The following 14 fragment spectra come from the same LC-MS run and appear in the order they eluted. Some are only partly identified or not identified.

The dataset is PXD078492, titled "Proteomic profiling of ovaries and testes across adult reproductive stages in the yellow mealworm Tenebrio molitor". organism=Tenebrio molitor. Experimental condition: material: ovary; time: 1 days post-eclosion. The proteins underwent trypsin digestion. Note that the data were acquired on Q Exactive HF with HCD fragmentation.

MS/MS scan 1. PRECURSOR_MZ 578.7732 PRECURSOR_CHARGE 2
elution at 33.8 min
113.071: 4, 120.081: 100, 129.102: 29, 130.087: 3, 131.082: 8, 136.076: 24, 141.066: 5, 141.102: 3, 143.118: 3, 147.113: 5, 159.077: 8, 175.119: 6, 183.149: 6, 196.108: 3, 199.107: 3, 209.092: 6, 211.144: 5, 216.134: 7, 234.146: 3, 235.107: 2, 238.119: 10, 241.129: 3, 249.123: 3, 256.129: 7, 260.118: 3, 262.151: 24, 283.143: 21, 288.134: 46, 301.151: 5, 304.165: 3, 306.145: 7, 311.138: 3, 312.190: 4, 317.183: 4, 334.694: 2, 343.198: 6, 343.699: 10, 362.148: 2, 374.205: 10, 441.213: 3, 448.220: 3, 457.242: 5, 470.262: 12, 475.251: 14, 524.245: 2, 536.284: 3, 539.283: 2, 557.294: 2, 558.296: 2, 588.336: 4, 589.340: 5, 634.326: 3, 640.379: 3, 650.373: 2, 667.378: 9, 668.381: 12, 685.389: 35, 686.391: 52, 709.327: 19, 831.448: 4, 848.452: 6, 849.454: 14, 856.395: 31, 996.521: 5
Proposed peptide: D(cam)KFGQFDSR
Certainty: 20%
Lower-ranked matches: DK(cam)FGQFDSR, 10%; (cam)-DKFGQFDSR, 10%; none of these, 60%
The doubt is over which residue is modified.
Peak identities for the first candidate:
175.119  y(1)
262.151  y(2)
524.245  y(4)
709.327  y(6)
856.395  y(7)
301.151  b(2)
448.220  b(3)
283.143  b(2)-H2O
120.081  imm. F

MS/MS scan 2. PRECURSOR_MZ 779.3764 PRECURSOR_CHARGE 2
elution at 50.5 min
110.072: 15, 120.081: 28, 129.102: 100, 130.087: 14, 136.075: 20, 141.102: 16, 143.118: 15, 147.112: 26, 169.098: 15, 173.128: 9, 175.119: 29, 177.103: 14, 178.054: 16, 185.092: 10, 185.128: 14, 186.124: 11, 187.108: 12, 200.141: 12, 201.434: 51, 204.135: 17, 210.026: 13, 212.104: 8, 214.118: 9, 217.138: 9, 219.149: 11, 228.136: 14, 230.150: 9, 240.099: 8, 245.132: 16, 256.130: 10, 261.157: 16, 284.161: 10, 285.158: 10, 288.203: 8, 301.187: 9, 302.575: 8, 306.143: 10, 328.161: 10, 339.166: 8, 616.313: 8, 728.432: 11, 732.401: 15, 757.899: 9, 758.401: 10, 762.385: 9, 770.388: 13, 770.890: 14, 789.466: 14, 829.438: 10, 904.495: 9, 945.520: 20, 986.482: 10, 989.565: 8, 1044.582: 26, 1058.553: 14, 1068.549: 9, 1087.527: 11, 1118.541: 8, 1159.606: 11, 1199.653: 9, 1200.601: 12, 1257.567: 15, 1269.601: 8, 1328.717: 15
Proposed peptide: KATPE(cam)ETAYDTFK
Certainty: 10%
Lower-ranked matches: KATPEE(cam)TAYDTFK, 10%; KATPEETAYD(cam)TFK, 10%; none of these, 70%
The doubt is over which residue is modified.
Peak identities for the first candidate:
147.112  y(1)
1257.567  y(10)
200.141  b(2)
301.187  b(3)
129.102  y(1)-H2O
130.087  y(1)-NH3
284.161  b(3)-NH3
120.081  imm. F
136.075  imm. Y

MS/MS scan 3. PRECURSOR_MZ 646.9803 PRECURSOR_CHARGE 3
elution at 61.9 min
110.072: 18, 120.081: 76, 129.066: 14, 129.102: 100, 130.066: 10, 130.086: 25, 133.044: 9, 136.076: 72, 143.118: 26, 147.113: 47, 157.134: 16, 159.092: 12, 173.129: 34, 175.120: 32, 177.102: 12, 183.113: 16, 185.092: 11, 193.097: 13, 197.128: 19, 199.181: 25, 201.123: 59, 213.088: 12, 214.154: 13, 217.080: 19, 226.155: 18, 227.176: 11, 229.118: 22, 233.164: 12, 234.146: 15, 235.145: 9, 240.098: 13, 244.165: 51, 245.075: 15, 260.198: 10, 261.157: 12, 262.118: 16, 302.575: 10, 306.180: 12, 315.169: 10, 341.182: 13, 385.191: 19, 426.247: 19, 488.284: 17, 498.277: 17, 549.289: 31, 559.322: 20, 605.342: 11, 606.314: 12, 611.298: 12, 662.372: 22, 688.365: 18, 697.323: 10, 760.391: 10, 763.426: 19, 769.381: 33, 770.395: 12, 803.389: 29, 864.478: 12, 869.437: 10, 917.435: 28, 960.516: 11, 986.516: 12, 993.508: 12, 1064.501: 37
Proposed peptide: QIEQESTEETTLSEVSK isolated at M+1
Certainty: 90%
Chemical formula: C79H132N20O36; Intensity explained: 22%; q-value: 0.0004
Peak identities:
147.113  y(1)
234.146  y(2)
549.289  y(5)
662.372  y(6)
763.426  y(7)
864.478  y(8)
993.508  y(9)
129.102  y(1)-H2O
130.086  y(1)-NH3
697.323  b(6)-H2O
214.154  a(2)

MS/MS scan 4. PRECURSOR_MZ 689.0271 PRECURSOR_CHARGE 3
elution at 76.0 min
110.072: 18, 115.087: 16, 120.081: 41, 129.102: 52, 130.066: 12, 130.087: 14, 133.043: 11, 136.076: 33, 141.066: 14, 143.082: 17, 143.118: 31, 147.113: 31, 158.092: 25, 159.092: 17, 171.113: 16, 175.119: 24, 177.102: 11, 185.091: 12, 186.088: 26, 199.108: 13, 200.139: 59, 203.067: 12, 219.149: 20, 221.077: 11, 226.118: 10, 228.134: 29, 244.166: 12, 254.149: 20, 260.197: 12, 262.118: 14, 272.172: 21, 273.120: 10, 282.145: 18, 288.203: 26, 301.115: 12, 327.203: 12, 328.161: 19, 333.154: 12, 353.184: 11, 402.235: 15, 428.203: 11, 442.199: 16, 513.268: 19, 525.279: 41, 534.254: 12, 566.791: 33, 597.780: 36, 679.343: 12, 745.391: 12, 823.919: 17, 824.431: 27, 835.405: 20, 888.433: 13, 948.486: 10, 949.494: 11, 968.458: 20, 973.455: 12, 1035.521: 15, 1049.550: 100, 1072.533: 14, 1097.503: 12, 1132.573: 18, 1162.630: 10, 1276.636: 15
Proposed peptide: AAQGIEAFNLPQTSHQVPR isolated at M+1
Certainty: 90%
Chemical formula: C90H142N28O28; Intensity explained: 30%; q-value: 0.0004
Peak identities:
175.119  y(1)
272.172  y(2)
824.431  y(7)
1049.550  y(9)
525.279  y(9)++
1162.630  y(10)
143.082  b(2)
328.161  b(4)
158.092  y(1)-NH3
888.433  b(17)-NH3++
115.087  a(2)
333.154  internal-AFN
110.072  imm. H
120.081  imm. F

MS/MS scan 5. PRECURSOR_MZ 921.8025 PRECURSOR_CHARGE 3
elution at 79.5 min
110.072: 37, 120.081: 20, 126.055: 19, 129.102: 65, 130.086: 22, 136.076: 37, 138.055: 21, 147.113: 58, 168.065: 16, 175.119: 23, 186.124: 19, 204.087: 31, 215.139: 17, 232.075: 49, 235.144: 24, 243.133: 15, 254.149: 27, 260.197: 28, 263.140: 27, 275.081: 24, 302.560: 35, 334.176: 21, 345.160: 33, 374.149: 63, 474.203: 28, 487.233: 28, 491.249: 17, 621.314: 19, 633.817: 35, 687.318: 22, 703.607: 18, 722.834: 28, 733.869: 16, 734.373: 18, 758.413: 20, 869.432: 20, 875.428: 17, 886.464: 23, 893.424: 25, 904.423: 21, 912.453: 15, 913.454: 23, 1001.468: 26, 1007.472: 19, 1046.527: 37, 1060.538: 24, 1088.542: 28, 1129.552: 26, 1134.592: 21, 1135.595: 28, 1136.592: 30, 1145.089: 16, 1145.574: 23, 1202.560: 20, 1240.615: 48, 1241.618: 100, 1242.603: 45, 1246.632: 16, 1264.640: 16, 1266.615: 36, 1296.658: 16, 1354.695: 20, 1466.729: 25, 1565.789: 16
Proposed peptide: AC(cam)LELGKDNPVVSIHDQGAGGNGNVLK isolated at M+1
Certainty: 99%
Chemical formula: C116H192N36O40S; Intensity explained: 39%; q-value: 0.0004
Peak identities:
147.113  y(1)
260.197  y(2)
758.413  y(8)
886.464  y(10)
1129.552  y(12)
1266.615  y(13)
633.817  y(13)++
1466.729  y(15)
733.869  y(15)++
1565.789  y(16)
1088.542  y(22)++
1145.089  y(23)++
232.075  b(2)
345.160  b(3)
474.203  b(4)
1001.468  b(9)
1296.658  b(12)
1202.560  b(24)++
129.102  y(1)-H2O
130.086  y(1)-NH3
1136.592  y(23)-NH3++
869.432  b(8)-H2O
110.072  imm. H
734.373  y(15)++ isotope

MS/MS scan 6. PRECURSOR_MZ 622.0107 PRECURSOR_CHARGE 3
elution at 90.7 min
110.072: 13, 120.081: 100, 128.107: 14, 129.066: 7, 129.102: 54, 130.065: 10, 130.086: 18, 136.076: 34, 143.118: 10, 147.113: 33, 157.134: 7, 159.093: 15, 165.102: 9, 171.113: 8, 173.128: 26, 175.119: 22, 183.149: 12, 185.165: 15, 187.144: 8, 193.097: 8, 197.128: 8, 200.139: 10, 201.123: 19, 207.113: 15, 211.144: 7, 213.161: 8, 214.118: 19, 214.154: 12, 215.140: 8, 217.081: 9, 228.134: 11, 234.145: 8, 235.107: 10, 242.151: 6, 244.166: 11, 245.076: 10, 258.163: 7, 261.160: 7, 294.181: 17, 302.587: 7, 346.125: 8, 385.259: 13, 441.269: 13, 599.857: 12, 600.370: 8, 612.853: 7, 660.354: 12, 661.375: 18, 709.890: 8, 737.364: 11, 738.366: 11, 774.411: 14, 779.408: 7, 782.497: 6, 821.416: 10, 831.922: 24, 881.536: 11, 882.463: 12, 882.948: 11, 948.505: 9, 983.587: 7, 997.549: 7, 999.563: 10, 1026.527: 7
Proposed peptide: LVIKDLFEQDPNRFK isolated at M+2
Certainty: 50%
Lower-ranked matches: LTENYFVAFIKRSFK isolated at M+1, 10%; none of these, 40%
More than one sequence is compatible with the scan.
Peak identities for the first candidate:
147.113  y(1)
294.181  y(2)
661.375  y(5)
213.161  b(2)
129.102  y(1)-H2O
130.086  y(1)-NH3
185.165  a(2)
120.081  imm. F

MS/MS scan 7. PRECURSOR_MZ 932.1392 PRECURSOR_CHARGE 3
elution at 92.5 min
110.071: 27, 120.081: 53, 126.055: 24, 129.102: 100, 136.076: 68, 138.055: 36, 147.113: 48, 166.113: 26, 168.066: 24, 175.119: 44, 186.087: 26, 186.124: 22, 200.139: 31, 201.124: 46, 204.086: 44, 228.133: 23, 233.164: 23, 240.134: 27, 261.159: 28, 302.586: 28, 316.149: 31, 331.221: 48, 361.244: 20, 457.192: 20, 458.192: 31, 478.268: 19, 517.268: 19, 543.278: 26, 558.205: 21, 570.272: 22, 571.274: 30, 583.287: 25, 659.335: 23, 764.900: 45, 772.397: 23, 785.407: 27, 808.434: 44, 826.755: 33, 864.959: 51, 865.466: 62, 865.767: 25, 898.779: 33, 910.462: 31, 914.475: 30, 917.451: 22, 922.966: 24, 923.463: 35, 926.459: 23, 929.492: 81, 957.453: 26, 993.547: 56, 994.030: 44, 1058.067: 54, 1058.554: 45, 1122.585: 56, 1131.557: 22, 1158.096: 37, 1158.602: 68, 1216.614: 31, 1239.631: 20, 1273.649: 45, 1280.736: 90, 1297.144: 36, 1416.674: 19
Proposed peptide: VTDYAEEKEISTQNVAGAISAIGDRR isolated at M+1
Certainty: 90%
Chemical formula: C117H193N35O44; Intensity explained: 41%; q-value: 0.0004
Peak identities:
175.119  y(1)
331.221  y(2)
166.113  y(2)++
764.900  y(15)++
808.434  y(16)++
864.959  y(17)++
929.492  y(18)++
993.547  y(19)++
1058.067  y(20)++
1122.585  y(21)++
1158.096  y(22)++
1239.631  y(23)++
826.755  y(23)+++
1297.144  y(24)++
898.779  y(25)+++
201.124  b(2)
316.149  b(3)
228.133  internal-VAG
136.076  imm. Y
865.466  y(17)++ isotope
1158.602  y(22)++ isotope

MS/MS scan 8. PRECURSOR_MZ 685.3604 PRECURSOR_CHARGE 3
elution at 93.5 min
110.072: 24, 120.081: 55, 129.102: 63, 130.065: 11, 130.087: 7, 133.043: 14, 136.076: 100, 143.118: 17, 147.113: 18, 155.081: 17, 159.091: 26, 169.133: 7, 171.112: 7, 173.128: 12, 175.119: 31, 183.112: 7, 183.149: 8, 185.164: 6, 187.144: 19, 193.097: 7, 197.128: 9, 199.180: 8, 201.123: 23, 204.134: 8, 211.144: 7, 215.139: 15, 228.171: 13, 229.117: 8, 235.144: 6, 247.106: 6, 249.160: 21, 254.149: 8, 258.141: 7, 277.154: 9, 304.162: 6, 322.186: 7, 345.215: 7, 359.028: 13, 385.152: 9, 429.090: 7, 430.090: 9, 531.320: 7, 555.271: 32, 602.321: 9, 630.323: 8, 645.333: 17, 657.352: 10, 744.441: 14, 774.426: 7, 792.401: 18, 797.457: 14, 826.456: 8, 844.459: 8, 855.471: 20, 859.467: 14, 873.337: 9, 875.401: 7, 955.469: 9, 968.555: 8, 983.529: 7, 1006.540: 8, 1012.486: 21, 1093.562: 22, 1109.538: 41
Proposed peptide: IKEC(cam)VITVPGYFNQVER isolated at M+2
Certainty: 99%
Chemical formula: C92H146N24O27S; Intensity explained: 39%; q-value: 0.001
Peak identities:
175.119  y(1)
304.162  y(2)
645.333  y(5)
792.401  y(6)
955.469  y(7)
1012.486  y(8)
1109.538  y(9)
555.271  y(9)++
630.323  b(5)
844.459  b(7)
826.456  b(7)-H2O
254.149  internal-VPG
120.081  imm. F
133.043  imm. C(cam)
136.076  imm. Y

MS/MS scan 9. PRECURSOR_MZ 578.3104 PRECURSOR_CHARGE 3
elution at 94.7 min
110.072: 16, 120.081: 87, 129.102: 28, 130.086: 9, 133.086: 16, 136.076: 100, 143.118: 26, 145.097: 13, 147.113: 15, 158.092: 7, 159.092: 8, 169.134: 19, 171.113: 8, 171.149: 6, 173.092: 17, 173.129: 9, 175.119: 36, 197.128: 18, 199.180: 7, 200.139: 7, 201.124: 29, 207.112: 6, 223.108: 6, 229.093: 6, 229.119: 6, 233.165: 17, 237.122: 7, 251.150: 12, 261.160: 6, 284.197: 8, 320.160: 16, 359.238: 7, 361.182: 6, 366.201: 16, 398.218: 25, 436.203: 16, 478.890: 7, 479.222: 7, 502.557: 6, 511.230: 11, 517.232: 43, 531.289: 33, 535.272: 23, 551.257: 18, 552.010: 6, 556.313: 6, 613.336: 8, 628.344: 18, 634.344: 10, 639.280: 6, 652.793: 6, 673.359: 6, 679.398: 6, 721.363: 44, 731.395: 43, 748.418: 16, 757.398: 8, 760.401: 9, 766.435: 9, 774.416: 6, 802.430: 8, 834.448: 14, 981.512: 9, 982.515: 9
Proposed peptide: IHFPLASYAPVVSSDK isolated at M+2
Certainty: 99%
Chemical formula: C81H123N19O23; Intensity explained: 46%; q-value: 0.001
Peak identities:
147.113  y(1)
436.203  y(4)
535.272  y(5)
634.344  y(6)
731.395  y(7)
366.201  y(7)++
802.430  y(8)
251.150  b(2)
398.218  b(3)
679.398  b(6)
129.102  y(1)-H2O
130.086  y(1)-NH3
748.418  b(7)-H2O
982.515  b(9)-H2O
169.134  internal-PV-CO
197.128  internal-PV
110.072  imm. H
120.081  imm. F
136.076  imm. Y

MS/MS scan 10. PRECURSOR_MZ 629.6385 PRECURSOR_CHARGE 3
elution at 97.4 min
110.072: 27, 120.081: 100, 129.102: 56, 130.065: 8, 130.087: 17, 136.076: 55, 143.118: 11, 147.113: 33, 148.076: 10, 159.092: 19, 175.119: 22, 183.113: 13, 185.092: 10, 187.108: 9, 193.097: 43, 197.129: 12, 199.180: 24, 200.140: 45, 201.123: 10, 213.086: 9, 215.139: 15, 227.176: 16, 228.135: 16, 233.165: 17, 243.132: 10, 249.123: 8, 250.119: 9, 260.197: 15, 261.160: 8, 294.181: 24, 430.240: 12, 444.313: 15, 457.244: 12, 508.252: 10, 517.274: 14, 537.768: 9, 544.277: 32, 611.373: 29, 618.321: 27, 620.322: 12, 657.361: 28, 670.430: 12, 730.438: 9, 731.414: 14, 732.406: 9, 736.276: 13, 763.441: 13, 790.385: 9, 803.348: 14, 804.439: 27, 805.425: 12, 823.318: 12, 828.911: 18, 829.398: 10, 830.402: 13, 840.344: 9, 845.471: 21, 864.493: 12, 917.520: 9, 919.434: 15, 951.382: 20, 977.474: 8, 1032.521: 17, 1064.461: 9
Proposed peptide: ETQEHESQLFLSYFK isolated at M+1
Certainty: 99%
Chemical formula: C86H124N20O28; Intensity explained: 38%; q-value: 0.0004
Peak identities:
147.113  y(1)
294.181  y(2)
457.244  y(3)
544.277  y(4)
657.361  y(5)
917.520  y(7)
129.102  y(1)-H2O
130.087  y(1)-NH3
213.086  b(2)-H2O
823.318  b(7)-H2O
951.382  b(8)-H2O
1064.461  b(9)-H2O
110.072  imm. H
120.081  imm. F
136.076  imm. Y

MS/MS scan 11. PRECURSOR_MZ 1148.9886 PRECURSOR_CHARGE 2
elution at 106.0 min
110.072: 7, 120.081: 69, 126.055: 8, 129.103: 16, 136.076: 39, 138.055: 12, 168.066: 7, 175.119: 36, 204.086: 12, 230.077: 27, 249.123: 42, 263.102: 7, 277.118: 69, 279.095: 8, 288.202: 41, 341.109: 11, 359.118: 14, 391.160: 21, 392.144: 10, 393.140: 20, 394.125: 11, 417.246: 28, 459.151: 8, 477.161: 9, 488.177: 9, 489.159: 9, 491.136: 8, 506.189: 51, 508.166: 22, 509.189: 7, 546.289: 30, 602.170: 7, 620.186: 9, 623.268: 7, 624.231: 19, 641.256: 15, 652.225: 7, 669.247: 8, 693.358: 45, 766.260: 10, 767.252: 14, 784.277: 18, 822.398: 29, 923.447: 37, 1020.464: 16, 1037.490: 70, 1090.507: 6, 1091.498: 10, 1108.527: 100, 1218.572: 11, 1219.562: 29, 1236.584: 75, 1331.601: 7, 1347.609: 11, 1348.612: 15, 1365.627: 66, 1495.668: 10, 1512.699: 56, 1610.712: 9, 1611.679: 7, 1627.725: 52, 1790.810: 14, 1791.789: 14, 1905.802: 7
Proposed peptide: FENDYDFEQANTEFEELR isolated at M+1
Certainty: 99%
Chemical formula: C101H138N24O38; Intensity explained: 87%; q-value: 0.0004
Peak identities:
175.119  y(1)
288.202  y(2)
417.246  y(3)
546.289  y(4)
693.358  y(5)
822.398  y(6)
923.447  y(7)
1037.490  y(8)
1108.527  y(9)
1236.584  y(10)
1365.627  y(11)
1512.699  y(12)
1627.725  y(13)
1905.802  y(15)
277.118  b(2)
391.160  b(3)
506.189  b(4)
669.247  b(5)
784.277  b(6)
1020.464  y(8)-NH3
1090.507  y(9)-H2O
1091.498  y(9)-NH3
1218.572  y(10)-H2O
1219.562  y(10)-NH3
1347.609  y(11)-H2O
1348.612  y(11)-NH3
1495.668  y(12)-NH3
488.177  b(4)-H2O
489.159  b(4)-NH3
652.225  b(5)-NH3
766.260  b(6)-H2O
767.252  b(6)-NH3
249.123  a(2)
641.256  a(5)
230.077  internal-ND
263.102  internal-DF
279.095  internal-DY
341.109  internal-END-H2O
359.118  internal-END
392.144  internal-DFE
393.140  internal-NDY
394.125  internal-DYD
508.166  internal-NDYD
120.081  imm. F
136.076  imm. Y

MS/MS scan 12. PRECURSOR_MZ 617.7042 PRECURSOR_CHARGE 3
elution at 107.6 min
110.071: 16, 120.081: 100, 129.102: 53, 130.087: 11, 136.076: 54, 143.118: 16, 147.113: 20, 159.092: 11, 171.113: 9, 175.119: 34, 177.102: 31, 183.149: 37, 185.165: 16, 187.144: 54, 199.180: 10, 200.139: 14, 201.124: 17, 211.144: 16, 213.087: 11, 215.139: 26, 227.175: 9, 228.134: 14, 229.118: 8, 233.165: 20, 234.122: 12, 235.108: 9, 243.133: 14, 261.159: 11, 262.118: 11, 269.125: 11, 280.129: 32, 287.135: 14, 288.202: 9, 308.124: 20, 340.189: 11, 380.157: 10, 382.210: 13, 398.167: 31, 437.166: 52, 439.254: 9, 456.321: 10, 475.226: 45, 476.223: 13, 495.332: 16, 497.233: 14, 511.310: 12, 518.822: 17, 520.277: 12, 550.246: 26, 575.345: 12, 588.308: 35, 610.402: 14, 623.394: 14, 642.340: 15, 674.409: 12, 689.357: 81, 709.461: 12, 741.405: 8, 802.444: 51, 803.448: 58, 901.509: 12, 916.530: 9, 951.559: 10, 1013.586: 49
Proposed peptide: TIKLPGVQPIEVLESVK isolated at M+1
Certainty: 98%
Chemical formula: C85H148N20O25; Intensity explained: 24%; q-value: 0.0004
Peak identities:
147.113  y(1)
575.345  y(5)
674.409  y(6)
803.448  y(7)
916.530  y(8)
1013.586  y(9)
215.139  b(2)
456.321  b(4)
610.402  b(6)
709.461  b(7)
129.102  y(1)-H2O
130.087  y(1)-NH3
187.144  a(2)

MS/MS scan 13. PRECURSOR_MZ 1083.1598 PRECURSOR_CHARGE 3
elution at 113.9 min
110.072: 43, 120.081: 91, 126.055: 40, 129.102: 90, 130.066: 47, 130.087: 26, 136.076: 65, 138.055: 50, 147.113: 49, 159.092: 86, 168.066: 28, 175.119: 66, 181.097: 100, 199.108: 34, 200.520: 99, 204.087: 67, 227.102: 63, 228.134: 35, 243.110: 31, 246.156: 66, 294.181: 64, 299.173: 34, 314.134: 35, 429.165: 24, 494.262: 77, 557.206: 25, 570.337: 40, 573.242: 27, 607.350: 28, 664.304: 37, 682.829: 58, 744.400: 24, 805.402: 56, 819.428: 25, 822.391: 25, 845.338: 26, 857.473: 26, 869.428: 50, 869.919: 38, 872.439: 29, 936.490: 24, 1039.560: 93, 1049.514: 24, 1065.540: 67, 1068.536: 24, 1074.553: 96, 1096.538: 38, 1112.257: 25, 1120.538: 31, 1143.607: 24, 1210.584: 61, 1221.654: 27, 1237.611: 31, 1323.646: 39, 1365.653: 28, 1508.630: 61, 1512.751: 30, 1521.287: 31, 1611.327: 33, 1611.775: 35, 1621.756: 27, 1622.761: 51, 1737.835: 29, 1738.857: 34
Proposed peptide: WKGYEPESDTWEPESTLNC(cam)SELIAEFK isolated at M+2
Certainty: 90%
Chemical formula: C145H209N33O50S; Intensity explained: 36%; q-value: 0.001
Peak identities:
147.113  y(1)
294.181  y(2)
494.262  y(4)
607.350  y(5)
936.490  y(8)
1096.538  y(9)
1210.584  y(10)
1323.646  y(11)
1737.835  y(15)
869.428  y(15)++
664.304  b(5)
1508.630  b(12)
129.102  y(1)-H2O
130.087  y(1)-NH3
1622.761  y(14)-H2O
314.134  internal-PES
429.165  internal-PESD
120.081  imm. F
136.076  imm. Y
159.092  imm. W

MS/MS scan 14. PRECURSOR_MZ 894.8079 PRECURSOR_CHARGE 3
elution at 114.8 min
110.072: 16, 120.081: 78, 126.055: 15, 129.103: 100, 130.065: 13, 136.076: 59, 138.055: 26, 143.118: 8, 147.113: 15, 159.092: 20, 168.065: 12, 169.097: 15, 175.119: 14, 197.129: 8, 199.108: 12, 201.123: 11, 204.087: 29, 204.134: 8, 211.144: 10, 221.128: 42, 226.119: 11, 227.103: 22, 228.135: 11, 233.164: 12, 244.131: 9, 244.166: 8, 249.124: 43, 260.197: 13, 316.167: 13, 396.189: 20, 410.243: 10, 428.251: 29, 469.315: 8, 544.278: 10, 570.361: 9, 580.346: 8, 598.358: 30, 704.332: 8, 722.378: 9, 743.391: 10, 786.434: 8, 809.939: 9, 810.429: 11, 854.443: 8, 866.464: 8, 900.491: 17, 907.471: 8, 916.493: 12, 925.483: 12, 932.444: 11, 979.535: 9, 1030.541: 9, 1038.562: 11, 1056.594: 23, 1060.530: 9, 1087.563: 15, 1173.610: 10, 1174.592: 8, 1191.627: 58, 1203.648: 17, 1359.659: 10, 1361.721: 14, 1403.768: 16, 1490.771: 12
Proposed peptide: TFFINNLQNSVSLFGVNSAVERPK isolated at M+1
Certainty: 40%
Lower-ranked matches: TFFINN(deam)LQNSVSLFGVNSAVERPK, 35%; TFFINNLQN(deam)SVSLFGVNSAVERPK, 5%; none of these, 20%
The extra dalton could be deamidation or an isotope peak.
Peak identities for the first candidate:
147.113  y(1)
244.166  y(2)
900.491  y(8)
1056.594  y(10)
1203.648  y(11)
1403.768  y(13)
916.493  y(17)++
249.124  b(2)
396.189  b(3)
129.103  y(1)-H2O
1038.562  y(10)-H2O
221.128  a(2)
120.081  imm. F